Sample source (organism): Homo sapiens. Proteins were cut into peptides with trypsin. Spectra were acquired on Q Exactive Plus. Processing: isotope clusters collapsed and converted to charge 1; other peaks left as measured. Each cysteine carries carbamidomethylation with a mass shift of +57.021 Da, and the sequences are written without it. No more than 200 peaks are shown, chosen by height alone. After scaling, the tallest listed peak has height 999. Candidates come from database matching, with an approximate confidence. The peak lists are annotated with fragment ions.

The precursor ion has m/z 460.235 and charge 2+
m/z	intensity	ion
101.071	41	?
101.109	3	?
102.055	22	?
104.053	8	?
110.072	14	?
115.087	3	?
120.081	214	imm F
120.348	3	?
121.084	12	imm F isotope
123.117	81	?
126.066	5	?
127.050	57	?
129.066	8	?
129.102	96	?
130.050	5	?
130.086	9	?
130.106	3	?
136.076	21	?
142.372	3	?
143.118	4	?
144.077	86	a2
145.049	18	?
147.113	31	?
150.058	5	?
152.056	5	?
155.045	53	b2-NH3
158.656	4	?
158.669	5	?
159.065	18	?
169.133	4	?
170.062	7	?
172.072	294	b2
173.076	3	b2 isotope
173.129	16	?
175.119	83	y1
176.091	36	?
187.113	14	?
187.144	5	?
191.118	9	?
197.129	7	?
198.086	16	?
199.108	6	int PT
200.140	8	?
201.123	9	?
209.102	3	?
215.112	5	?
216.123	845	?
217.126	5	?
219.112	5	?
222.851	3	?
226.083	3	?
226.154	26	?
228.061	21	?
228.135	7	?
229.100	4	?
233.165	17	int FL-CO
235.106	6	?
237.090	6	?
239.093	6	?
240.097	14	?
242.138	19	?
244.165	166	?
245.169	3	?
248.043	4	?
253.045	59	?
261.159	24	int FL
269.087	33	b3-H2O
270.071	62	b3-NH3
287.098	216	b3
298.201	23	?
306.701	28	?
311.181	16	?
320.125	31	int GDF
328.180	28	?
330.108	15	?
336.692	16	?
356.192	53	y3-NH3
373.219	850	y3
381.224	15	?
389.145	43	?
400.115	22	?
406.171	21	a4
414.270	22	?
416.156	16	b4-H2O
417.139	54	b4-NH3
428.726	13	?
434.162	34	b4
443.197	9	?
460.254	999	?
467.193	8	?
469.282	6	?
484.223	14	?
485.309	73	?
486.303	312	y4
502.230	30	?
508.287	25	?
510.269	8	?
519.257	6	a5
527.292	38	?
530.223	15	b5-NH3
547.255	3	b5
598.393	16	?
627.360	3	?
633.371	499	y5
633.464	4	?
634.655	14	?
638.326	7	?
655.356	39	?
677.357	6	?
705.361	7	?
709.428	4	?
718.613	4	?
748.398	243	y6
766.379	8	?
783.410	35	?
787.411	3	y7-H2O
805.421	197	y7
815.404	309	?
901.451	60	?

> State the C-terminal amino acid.
Arginine [R].

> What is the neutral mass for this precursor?
Subtract 1.00728 from the m/z and multiply the result by 2: 918.455 Da.

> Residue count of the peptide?
8 residues long.

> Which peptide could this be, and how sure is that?
NGDFLPTR
Confidence: secure, 99%
Not ruled out: none